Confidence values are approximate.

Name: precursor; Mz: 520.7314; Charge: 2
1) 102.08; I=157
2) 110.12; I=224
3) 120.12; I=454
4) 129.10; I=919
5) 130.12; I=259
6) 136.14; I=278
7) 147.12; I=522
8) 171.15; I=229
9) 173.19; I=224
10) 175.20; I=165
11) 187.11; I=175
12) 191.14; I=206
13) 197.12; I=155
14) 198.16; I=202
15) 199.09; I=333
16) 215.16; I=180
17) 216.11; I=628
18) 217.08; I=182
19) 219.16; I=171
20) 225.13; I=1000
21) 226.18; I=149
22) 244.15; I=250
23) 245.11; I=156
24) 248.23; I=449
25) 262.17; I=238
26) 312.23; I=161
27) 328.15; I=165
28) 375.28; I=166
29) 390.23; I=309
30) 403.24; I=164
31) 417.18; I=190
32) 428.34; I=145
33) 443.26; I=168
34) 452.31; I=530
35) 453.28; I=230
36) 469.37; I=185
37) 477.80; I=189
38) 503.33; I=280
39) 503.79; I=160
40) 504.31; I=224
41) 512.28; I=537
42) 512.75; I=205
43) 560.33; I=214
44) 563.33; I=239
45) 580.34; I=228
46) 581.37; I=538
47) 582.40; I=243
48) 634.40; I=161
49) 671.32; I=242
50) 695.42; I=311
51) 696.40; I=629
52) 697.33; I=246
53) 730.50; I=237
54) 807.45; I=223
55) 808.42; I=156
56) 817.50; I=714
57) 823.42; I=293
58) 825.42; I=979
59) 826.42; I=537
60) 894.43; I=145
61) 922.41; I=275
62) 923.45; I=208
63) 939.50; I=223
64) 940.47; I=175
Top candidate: TNEDEGFTK 99%
PTMs: none | Calculated mass: 1039.4458 Da | Mass error: +2.3 ppm | Explained intensity: 46% | Bonds covered: 7 of 8 | Species: Nitrosopumilus maritimus | Order not shown by the fragments: G6-F7
Assignments:
120.12,immonium F
129.10,y1-H2O
147.12,y1
198.16,b2-H2O
199.09,b2-NH3
216.11,b2
248.23,y2
328.15,b3-NH3
443.26,b4-NH3
452.31,y4
563.33,y5-H2O
581.37,y5
582.40,y5 iso1
696.40,y6
697.33,y6 iso1
807.45,y7-H2O
825.42,y7
826.42,y7 iso1
894.43,b8
922.41,y8-NH3
923.45,y8-NH3 iso1
939.50,y8

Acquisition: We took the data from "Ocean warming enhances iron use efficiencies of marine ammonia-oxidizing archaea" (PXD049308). Organism(s): Nitrosopumilus maritimus SCM1. The sample: strain: SCM1; material: whole cells; medium: trace metal clean medium with 1 mM ammonia. Digested with trypsin. Tandem mass spectra were obtained on Orbitrap Fusion. Expect fragment mass errors of up to 0.5 m/z.